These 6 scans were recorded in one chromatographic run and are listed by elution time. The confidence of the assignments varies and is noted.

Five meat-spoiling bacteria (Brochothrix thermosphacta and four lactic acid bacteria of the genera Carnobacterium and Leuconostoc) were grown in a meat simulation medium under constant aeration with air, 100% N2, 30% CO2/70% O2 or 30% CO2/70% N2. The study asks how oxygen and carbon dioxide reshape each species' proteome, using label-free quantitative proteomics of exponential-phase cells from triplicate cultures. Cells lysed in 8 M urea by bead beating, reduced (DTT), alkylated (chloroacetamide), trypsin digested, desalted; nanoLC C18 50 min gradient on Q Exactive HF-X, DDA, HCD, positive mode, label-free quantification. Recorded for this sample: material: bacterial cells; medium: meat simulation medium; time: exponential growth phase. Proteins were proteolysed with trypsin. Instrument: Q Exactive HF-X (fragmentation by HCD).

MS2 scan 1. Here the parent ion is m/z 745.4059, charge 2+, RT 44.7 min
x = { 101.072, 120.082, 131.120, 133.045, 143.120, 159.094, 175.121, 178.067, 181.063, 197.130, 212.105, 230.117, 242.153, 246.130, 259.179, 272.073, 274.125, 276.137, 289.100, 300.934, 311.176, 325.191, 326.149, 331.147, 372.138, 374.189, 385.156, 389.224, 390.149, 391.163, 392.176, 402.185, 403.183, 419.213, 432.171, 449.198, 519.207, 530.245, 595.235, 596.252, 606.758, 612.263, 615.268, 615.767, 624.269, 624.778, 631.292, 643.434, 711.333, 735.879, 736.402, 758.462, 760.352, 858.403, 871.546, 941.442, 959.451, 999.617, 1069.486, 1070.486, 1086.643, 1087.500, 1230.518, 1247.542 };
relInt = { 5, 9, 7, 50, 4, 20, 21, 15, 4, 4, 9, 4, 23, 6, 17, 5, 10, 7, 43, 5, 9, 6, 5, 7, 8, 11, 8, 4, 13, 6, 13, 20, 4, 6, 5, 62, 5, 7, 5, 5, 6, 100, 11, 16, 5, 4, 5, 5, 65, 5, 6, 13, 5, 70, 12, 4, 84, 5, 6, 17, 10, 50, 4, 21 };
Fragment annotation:
101.072,immonium Q
159.094,immonium W
175.121,y1+
385.156,b3-H2O+
643.434,y5+
758.462,y6+
871.546,y7+
1086.643,y9+
Putative peptide: ESWSQIDVQLKR isolated at M+1 (85%); none of these (15%)
Share of listed intensity explained: 9% | Cleavages seen: 5 of 11 | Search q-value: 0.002

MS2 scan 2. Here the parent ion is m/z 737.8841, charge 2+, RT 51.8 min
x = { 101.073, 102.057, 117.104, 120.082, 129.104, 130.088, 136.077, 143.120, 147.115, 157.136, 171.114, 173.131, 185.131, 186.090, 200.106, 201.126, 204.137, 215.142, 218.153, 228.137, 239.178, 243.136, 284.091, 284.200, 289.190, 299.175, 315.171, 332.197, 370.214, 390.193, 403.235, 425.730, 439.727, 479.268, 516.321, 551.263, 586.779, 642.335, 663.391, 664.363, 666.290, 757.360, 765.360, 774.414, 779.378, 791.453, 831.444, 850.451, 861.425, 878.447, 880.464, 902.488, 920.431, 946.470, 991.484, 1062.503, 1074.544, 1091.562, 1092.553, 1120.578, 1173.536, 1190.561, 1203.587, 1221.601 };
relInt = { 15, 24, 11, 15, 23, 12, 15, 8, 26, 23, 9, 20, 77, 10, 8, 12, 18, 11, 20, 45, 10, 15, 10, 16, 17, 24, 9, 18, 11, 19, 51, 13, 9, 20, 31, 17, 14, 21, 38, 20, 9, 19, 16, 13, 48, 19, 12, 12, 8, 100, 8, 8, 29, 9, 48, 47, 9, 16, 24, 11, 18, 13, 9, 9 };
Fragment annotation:
101.073,immonium Q
120.082,immonium F
129.104,y1-H2O+
130.088,y1-NH3+
136.077,immonium Y
147.115,y1+
157.136,a2+
185.131,b2+
204.137,y2+
284.200,b3+
299.175,int(AVQ)
315.171,y3-NH3+
332.197,y3+
370.214,int(AVQA)
479.268,y4+
586.779,y10-H2O++
642.335,y5+
757.360,y6+
920.431,y7+
1062.503,y9+
1173.536,y10-NH3+
1190.561,y10+
Putative peptide: LAVQAAYDYFQGK isolated at M+1 (99%)
Share of listed intensity explained: 37% | Cleavages seen: 10 of 12 | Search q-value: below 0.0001

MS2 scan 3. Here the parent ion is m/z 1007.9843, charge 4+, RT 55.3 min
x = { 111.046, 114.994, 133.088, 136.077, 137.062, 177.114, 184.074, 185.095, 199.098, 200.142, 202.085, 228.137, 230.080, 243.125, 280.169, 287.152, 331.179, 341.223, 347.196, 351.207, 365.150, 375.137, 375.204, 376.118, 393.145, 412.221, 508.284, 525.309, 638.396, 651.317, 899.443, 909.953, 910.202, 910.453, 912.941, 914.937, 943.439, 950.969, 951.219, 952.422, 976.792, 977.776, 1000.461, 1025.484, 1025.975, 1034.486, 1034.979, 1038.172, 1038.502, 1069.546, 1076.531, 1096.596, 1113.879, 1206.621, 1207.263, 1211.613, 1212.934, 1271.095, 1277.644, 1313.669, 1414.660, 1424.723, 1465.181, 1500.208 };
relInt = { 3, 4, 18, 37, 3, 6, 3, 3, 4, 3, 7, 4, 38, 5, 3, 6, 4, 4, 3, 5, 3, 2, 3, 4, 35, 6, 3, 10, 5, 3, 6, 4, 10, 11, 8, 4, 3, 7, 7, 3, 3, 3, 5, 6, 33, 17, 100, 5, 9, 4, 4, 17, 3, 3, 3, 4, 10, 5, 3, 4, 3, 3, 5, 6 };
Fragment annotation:
136.077,immonium Y
202.085,a2+
230.080,b2+
341.223,int(LNL)
347.196,y3+
365.150,a3+
375.137,b3-H2O+
376.118,b3-NH3+
393.145,b3+
525.309,int(PSLNL)
638.396,int(PSLNLI)
899.443,y16++
909.953,y33++++
910.202,y33++++ M+1
910.453,y33++++ M+2
976.792,y26+++
1000.461,y27+++
1025.484,y18++
1038.172,y28+++
1038.502,y28+++ M+1
1096.596,y10+
1113.879,y30+++
1211.613,y11+
1212.934,y33+++
1500.208,y27++
Putative peptide: NDYPSLNLIATSTAFQQDHN[+0.9840]GYTHQDPGMLTHLAEK (80%); none of these (20%)

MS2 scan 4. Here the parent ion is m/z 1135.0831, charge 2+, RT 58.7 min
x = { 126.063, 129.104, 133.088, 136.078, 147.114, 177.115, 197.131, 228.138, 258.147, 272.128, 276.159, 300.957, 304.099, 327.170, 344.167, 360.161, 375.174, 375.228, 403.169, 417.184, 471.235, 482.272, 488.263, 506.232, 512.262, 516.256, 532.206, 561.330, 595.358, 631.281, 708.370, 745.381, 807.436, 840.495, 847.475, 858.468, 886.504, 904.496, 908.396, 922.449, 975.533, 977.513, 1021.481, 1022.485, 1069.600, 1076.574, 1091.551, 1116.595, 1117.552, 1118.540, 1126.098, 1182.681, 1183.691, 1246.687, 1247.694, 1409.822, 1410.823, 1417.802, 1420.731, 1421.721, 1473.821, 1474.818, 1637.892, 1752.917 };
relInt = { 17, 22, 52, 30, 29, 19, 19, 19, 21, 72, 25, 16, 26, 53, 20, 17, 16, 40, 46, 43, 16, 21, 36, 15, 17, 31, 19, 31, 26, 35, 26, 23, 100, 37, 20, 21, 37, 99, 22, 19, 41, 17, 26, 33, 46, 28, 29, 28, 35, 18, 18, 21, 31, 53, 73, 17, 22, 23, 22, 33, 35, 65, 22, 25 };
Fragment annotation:
129.104,a2+
136.078,immonium Y
147.114,y1+
197.131,int(PV)
228.138,int(GGL)
258.147,y2-H2O+
272.128,b3+
276.159,y2+
304.099,int(GDM)
327.170,int(GTAP)
344.167,int(PVM[+15.9949])
360.161,int(DMI)
375.174,a4+
375.228,y3+
403.169,b4+
417.184,int(GDMI)
488.263,a5+
516.256,b5+
561.330,y5+
631.281,b6+
708.370,y6+
807.436,y7+
840.495,y8-CH4SO+
904.496,y8+
908.396,b9+
975.533,y9+
1021.481,b10+
1022.485,b10+ M+1
1069.600,y11-CH4SO+
1076.574,y10+
1182.681,y12-CH4SO+
1183.691,y12-CH4SO+ M+1
1246.687,y12+
1247.694,y12+ M+1
1409.822,y15-CH4SO+
1410.823,y15-CH4SO+ M+1
1473.821,y15+
1474.818,y15+ M+1
Putative peptide: VGDMIDYGGLLGTAPVM[+15.9949]SVVEK isolated at M+2 (99%)
Share of listed intensity explained: 70% | Cleavages seen: 16 of 21 | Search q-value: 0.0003 | Source protein: UPF0210 protein KII88_06335 (KII88_06335, A0AB35FZI2)

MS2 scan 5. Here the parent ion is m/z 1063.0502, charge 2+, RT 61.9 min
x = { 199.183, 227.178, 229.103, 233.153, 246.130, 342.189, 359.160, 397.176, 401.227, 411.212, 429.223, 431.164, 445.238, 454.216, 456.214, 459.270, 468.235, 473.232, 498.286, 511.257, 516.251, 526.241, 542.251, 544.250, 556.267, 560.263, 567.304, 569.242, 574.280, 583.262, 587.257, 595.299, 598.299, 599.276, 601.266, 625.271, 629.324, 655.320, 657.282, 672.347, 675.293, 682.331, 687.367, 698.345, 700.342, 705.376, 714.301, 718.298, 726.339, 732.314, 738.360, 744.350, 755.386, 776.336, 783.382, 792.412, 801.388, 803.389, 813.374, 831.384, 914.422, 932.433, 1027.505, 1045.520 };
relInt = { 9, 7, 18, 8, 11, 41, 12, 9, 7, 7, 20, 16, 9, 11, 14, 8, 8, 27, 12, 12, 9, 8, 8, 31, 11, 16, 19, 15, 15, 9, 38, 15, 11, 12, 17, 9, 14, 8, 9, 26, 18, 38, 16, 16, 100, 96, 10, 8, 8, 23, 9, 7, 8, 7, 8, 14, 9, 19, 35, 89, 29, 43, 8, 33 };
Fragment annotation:
738.360,y5-NH3+
755.386,y5+
Putative peptide: DNGIFEKLPENIRNFYR (25%); ILSDYSDDDITNLVQLATK isolated at M+1 (20%); ILSDYSDDDITN[+0.9840]LVQLATK (5%); none of these (50%)

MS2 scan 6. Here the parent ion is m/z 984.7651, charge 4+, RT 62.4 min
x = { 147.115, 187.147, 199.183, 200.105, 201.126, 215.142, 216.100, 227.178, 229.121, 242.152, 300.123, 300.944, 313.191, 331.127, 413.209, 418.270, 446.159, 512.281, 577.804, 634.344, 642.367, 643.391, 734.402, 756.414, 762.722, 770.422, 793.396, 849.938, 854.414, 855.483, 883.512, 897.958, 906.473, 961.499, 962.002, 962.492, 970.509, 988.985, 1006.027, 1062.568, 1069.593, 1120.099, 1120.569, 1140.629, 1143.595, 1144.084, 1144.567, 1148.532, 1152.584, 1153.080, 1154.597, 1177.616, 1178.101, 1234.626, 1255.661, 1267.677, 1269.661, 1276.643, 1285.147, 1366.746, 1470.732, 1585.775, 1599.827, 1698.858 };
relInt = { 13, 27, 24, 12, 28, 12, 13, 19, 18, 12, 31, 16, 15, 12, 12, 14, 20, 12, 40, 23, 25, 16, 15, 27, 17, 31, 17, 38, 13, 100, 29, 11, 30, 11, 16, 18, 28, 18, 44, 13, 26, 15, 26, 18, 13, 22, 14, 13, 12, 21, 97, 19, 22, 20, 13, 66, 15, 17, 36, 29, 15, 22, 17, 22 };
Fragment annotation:
147.115,y1+
199.183,a2+
200.105,int(AQ)
201.126,y4-NH3++
216.100,int(TN)
227.178,b2+
229.121,int(DI)
242.152,int(QI)
300.123,int(PSD)
313.191,int(LAQ)
331.127,int(TND)
413.209,int(PSDI)
418.270,y4+
446.159,int(TNDD)
512.281,int(PSDIV)
577.804,b11++
634.344,b12++
642.367,y6+
734.402,b14++
756.414,b7+
770.422,y7+
793.396,y14++
849.938,y15++
855.483,b8+
883.512,y8+
897.958,y16-NH3++
906.473,y16++
961.499,y17-H2O++
962.002,y17-NH3++
970.509,y17++
1006.027,y18++
1062.568,y19++
1069.593,y9+
1120.099,y20++
1140.629,y10+
1154.597,b11+
1177.616,y21++
1234.626,y22++
1255.661,y11+
1267.677,b12+
1276.643,y23-NH3++
1285.147,y23++
1366.746,b13+
1470.732,y13+
1585.775,y14+
1698.858,y15+
Putative peptide: ILASAHYVPSDIVTNDDLAQIIDTNDAWIQSHTGIK isolated at M+1 (99%)
Share of listed intensity explained: 79% | Cleavages seen: 24 of 35 | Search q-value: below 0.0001 | Source protein: Beta-ketoacyl-[acyl-carrier-protein] synthase III (fabH, A0AB35FXZ3)